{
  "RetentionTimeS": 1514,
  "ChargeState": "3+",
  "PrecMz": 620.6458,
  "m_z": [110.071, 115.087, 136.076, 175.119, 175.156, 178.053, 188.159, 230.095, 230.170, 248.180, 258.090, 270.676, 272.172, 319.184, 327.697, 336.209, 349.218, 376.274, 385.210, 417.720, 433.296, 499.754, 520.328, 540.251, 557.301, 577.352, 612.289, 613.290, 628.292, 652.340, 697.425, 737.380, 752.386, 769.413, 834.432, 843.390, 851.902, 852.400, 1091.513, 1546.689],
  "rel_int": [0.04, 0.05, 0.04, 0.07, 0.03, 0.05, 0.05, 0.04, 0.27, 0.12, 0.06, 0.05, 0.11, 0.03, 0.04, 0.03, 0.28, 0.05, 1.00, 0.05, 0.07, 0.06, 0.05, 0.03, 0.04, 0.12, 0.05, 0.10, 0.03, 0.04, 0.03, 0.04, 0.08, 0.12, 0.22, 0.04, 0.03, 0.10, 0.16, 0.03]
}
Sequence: [TMT6plex]-PGRNDPC[Carbamidomethyl]PC[Carbamidomethyl]GSGK[TMT6plex] - 0.99
Modifications: a TMT 6/10/11-plex tag on the N-terminus, carbamidomethylation on C7, carbamidomethylation on C9 and a TMT 6/10/11-plex tag on K13
Monoisotopic mass: 1858.9184 Da
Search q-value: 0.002
Neutral mass: 1858.916 Da
Residues the ladder does not order: P1-R3, P6-C7
Fragment assignments: 376.274: y1 | 433.296: y2 | 520.328: y3 | 577.352: y4 | 737.380: y5 | 834.432: y6 | 417.720: y6^2+ | 1091.513: y8 | 270.676: b3^2+ | 327.697: b4^2+ | 769.413: b5 | 385.210: b5^2+ | 319.184: b4-NH3^2+ | 752.386: b5-NH3 | 230.095: int. PC[Carbamidomethyl]-CO | 258.090: int. PC[Carbamidomethyl] | 230.170: whole tag

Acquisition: Protein cleavage by trypsin.